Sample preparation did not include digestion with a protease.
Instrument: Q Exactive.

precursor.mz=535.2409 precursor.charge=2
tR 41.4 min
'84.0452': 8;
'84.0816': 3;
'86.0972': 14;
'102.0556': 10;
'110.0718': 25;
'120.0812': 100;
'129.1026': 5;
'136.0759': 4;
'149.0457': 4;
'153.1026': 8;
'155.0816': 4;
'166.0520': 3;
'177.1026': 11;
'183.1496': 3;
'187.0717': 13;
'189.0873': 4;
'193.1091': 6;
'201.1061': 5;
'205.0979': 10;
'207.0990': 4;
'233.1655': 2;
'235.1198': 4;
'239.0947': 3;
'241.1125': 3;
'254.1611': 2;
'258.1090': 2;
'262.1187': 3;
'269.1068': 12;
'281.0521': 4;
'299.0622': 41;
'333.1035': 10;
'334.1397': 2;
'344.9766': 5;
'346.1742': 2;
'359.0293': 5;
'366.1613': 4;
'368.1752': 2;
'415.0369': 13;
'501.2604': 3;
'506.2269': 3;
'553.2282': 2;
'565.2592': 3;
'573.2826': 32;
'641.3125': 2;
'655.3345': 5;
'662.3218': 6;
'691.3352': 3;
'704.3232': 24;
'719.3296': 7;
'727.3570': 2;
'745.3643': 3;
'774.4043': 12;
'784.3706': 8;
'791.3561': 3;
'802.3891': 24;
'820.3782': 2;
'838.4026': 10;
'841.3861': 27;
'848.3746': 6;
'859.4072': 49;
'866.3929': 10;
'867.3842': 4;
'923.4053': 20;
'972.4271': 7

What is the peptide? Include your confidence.
- PMHMPRM[+15.9949]PG | high

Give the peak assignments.
110.0718 = Imm-H, 155.0816 = y2-H2O+, 201.1061 = a2+, 366.1613 = b3+, 573.2826 = y5+, 704.3232 = y6+, 841.3861 = y7+, 972.4271 = y8+

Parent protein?
Enamelin (ENAM, Q9NRM1), residues 41 to 49.

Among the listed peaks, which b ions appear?
b3.

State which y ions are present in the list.
y5, y6, y7 and y8.

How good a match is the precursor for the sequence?
Error in ppm: +0.5 (calculated m/z 535.2406).